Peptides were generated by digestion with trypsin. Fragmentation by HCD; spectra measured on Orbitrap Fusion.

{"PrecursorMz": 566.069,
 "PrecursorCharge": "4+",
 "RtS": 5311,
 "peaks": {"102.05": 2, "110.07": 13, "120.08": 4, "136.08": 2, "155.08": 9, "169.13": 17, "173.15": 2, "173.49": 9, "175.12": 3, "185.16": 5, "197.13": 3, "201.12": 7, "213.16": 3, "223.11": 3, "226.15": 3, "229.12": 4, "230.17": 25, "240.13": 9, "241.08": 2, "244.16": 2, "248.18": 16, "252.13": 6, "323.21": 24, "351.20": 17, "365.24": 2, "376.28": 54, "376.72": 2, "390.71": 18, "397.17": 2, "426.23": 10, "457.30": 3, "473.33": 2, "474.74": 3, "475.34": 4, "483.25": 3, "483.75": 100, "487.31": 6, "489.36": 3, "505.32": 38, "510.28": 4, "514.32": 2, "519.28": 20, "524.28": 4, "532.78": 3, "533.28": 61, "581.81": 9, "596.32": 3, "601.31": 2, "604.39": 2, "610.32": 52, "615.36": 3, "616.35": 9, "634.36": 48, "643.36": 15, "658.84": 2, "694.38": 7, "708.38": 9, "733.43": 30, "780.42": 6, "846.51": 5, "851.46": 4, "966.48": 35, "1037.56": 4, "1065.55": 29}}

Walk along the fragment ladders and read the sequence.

At charge 4+, a precursor m/z of 566.069 gives a neutral mass of 2260.247 Da.

The y ladder begins at 19.018 (water plus a proton) and is read from the C-terminus:
y1 376.28: +357.26 = K(+229.16)
y2 505.32: +129.04 = E
y3 634.36: +129.04 = E
y4 733.43: +99.07 = V
y5 846.51: +113.08 = L/I
From the final y ion to the full peptide (MH+): 1414.74 = a gap, not read here

The b-ion series, read from the N-terminus, with a start of 1.007 (one proton):
b? 457.30: +456.29 = a gap that may be A + R, or L/I + N, or Q + V, after taking off the terminal +229.16 (this step gives no order)
b? 514.32: +57.02 = G
b? 643.36: +129.04 = E
b? 780.42: +137.06 = H
b? 851.46: +71.04 = A
b? 966.48: +115.02 = D
b? 1065.55: +99.07 = V

b 1065.55 plus y 846.51 differs from the neutral mass plus two protons by 350.20 = a gap, not read here

That gives [456.29 Da]GEHADV[350.20 Da]LVEEK[+229.1629]; these steps do not settle the rest. Any L could be I.

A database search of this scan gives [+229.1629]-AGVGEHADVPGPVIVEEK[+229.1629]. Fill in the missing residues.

Gap 456.29 -> [+229.1629]-AGV (456.290)
Gap 350.20 -> PGPV (350.195)
The peptide's calculated mass is 2260.247 Da.

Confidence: 0.99
Annotated peaks: 102.05 imm E, 110.07 imm H, 155.08 int(PG), 169.13 int(VP-CO), 185.16 int(VI-CO), 197.13 int(VP), 201.12 int(VE-CO), 213.16 int(VI), 229.12 int(VE), 230.17 intact tag, 244.16 y2-H2O++, 252.13 int(PGP), 351.20 int(VPGP), 376.28 y1+, 390.71 b6++, 426.23 b7++, 457.30 b3+, 474.74 b8-H2O++, 483.75 b8++, 487.31 y2-H2O+, 505.32 y2+, 514.32 b4+, 524.28 b9-H2O++, 533.28 b9++, 581.81 b10++, 601.31 b11-H2O++, 610.32 b11++, 615.36 a5+, 616.35 y3-H2O+, 634.36 y3+, 643.36 b5+, 658.84 b12++, 708.38 b13++, 733.43 y4+, 780.42 b6+, 846.51 y5+, 851.46 b7+, 966.48 b8+, 1037.56 a9+, 1065.55 b9+